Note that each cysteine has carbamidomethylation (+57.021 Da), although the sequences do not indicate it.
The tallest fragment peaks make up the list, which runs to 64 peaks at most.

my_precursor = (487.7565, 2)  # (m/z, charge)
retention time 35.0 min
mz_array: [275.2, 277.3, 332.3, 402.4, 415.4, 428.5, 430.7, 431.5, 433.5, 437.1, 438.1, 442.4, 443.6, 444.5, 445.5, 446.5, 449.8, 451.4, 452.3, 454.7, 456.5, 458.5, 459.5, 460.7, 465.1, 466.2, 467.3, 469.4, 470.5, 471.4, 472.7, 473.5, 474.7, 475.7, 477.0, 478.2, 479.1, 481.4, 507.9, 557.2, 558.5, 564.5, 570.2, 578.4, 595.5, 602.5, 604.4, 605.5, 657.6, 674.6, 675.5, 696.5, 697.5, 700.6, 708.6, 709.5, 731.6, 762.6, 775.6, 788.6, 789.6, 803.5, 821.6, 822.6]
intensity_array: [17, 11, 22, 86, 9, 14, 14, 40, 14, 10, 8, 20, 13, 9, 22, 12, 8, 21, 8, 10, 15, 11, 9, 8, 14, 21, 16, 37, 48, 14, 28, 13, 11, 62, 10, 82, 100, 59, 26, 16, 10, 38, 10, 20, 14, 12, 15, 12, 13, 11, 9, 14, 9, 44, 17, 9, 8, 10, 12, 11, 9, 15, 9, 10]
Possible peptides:
1. NCSSFLIK(+6.02) - probable
Mods: a heavy SILAC label on K8; Elemental formula: C36[13C]6H69N11O13S; Matched intensity: 12%; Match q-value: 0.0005; From protein: Large ribosomal subunit protein eL28 (RPL28, P46779); Order not shown by the fragments: N1-C2, S3-K8
Identified fragments: b2 at 275.2 | precursor-H2O^2 at 479.1 | y6 at 700.6

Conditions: The sample material stems from Homo sapiens. Protease for the digest: trypsin. These are CID spectra acquired on LTQ Orbitrap Velos. Expect fragment mass errors of up to 0.5 m/z.